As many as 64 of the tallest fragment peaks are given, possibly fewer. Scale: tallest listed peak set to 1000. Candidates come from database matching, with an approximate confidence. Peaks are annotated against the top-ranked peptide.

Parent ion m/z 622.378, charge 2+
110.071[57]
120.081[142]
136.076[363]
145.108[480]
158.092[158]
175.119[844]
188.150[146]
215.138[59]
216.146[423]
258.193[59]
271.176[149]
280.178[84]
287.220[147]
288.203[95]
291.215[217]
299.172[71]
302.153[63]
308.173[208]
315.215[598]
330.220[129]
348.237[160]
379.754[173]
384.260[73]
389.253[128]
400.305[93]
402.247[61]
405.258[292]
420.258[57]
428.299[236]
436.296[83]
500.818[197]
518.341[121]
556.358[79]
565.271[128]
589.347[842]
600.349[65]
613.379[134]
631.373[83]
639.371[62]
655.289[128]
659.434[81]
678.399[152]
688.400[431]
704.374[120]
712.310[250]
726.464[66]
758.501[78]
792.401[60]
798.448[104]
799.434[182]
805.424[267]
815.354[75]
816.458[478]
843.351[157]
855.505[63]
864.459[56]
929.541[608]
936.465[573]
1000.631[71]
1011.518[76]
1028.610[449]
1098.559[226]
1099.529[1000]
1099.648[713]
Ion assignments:
y1 +R 175.119
y2 +L 288.203
y3 +T 389.253
y5 +LE 631.373
y6 +G 688.400
y7 +Q 816.458
y8 +I 929.541
y9 +V 1028.610
b1 +[iTRAQ4plex]-A 216.146
b2 +V 315.215
b3 +I 428.299
b4 +Q 556.358
b5 +G 613.379
b6 +L 726.464
b7 +E 855.505
y1-NH3 158.092
y2-NH3 271.176
y7-H2O 798.448
y7-NH3 799.434
a1 188.150
a2 287.220
a3 400.305
int(TL) 215.138
int(IQG) 299.172
whole tag 145.108
Peptide candidates: {"[iTRAQ4plex]-AVIQGLETLR": "99%"}
Modified residues: an iTRAQ 4-plex tag on the N-terminus
Share of listed intensity explained: 45%
Backbone bonds with an ion: 9 of 9
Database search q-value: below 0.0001
Organism: Mus musculus

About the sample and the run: The origin of the sample is Mus musculus. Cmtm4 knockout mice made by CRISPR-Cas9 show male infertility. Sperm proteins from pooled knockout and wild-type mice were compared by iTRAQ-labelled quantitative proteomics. Sample details: material: sperm; itraq mix: Cmtm4 knockout and wild type. Digested with trypsin. Instrument of acquisition: Q Exactive.